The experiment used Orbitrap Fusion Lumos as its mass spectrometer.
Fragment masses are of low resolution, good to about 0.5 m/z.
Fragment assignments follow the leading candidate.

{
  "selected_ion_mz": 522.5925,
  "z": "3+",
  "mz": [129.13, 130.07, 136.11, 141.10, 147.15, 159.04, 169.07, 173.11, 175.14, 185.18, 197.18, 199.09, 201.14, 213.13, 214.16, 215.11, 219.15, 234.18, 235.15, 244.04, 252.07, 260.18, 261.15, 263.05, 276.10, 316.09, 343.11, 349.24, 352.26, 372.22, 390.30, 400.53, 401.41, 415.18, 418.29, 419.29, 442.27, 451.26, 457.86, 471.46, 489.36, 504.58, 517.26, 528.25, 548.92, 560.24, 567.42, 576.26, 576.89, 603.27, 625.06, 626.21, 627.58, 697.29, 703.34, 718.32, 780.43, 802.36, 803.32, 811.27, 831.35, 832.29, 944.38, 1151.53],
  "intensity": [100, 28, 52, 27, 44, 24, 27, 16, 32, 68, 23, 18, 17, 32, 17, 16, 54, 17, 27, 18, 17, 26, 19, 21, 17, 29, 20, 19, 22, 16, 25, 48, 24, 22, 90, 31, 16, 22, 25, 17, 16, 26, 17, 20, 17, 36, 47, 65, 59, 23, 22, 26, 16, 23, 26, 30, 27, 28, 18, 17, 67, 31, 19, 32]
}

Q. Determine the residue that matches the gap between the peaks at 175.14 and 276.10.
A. The peaks are 100.96 apart, matching threonine (T) with residue mass 101.05.

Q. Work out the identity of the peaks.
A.
- y1, 175.14
- y2, 276.10
- y5, 560.24
- y6, 697.29
- y6 2+, 349.24
- y7, 811.27
- y9 2+, 528.25
- y9 3+, 352.26
- y10, 1151.53
- y10 2+, 576.26
- b2, 169.07
- b3, 316.09
- b4, 415.18
- y3-NH3, 372.22
- a2, 141.10
- imm. W, 159.04

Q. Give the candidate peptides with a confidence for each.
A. PAM[Oxidation]VPGWNHGNITR
P(correct): 99%

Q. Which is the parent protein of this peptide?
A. Phosphatidylinositol 3,4,5-trisphosphate 5-phosphatase 1 (Inpp5d, Q9ES52), residues 2 to 15.

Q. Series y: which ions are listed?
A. y1, y2, y5, y6, y7, y9 and y10.

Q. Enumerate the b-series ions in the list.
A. b2, b3 and b4.